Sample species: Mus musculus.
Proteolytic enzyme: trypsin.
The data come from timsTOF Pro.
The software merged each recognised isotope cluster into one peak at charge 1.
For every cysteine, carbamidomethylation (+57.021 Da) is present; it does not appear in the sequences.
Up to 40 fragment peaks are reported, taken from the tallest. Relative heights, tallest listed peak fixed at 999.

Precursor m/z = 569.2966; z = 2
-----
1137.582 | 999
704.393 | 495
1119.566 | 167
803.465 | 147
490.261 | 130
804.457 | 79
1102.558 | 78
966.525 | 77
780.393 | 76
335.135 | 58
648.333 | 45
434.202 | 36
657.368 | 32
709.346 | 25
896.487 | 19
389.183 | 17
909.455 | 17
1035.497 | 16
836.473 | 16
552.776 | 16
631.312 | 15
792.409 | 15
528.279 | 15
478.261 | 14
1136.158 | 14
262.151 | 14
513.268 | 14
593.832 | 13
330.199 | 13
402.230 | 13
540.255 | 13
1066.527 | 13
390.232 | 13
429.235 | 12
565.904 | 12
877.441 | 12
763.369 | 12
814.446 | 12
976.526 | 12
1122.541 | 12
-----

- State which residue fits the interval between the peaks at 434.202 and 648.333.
  Gap: 214.131 | Match: lysine (K) with hydroxyisobutyrylation | Residue mass: 214.132

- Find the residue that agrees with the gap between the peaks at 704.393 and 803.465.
  The distance between the peaks is 99.072, which fits the residue mass of valine (V), 99.068.

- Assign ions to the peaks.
  262.151 (y2), 335.135 (b3), 402.230 (y6 2+), 429.235 (internal VK[hydroxyisobutyryl]D), 434.202 (b4), 490.261 (y4), 631.312 (b5-NH3), 648.333 (b5), 704.393 (y5), 763.369 (b6), 803.465 (y6), 966.525 (y7), 1137.582 (precursor)

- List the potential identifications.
  * GNYVK[hydroxyisobutyryl]DLSR | 0.90